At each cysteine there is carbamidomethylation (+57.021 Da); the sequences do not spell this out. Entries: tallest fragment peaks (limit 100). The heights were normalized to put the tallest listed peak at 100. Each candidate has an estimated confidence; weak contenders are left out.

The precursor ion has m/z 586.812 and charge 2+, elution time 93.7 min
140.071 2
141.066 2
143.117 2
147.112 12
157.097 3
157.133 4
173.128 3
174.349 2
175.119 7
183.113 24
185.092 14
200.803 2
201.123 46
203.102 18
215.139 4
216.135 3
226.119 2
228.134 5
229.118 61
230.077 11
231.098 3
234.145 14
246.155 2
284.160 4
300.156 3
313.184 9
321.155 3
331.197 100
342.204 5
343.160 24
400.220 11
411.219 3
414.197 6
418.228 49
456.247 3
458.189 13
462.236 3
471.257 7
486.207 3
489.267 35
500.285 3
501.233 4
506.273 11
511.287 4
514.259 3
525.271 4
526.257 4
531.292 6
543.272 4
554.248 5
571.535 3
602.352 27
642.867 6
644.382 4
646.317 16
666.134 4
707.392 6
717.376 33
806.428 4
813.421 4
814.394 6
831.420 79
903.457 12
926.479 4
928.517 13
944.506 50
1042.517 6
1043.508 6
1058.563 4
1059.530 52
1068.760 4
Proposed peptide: IDLNDLASPSK
P(correct): 50%
Alternatives: IDINDLASPSK [50%]
The sequence fits with Ile and with Leu.
Peak assignments (top candidate):
| m/z | ion |
|---|---|
| 147.112 | y1 |
| 234.145 | y2 |
| 331.197 | y3 |
| 418.228 | y4 |
| 489.267 | y5 |
| 602.352 | y6 |
| 717.376 | y7 |
| 831.420 | y8 |
| 944.506 | y9 |
| 1059.530 | y10 |
| 229.118 | b2 |
| 342.204 | b3 |
| 456.247 | b4 |
| 216.135 | y2-18 |
| 313.184 | y3-18 |
| 400.220 | y4-18 |
| 471.257 | y5-18 |
| 814.394 | y8-17 |
| 554.248 | b5-17 |
| 201.123 | a2 |
| 157.097 | internal SP-28 |
| 185.092 | internal SP |
| 228.134 | internal LN |
| 230.077 | internal ND |
| 300.156 | internal DLA |
| 343.160 | internal DLN |
| 414.197 | internal NDLA |
| 458.189 | internal DLND |

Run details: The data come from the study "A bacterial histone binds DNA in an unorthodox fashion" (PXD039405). The sample: organism: Bdellovibrio bacteriovorus; material: cells; extract: whole cell extract; method: Q Exactive, HCD, 120 min gradient. Proteins were digested with trypsin. Fragmentation used: HCD.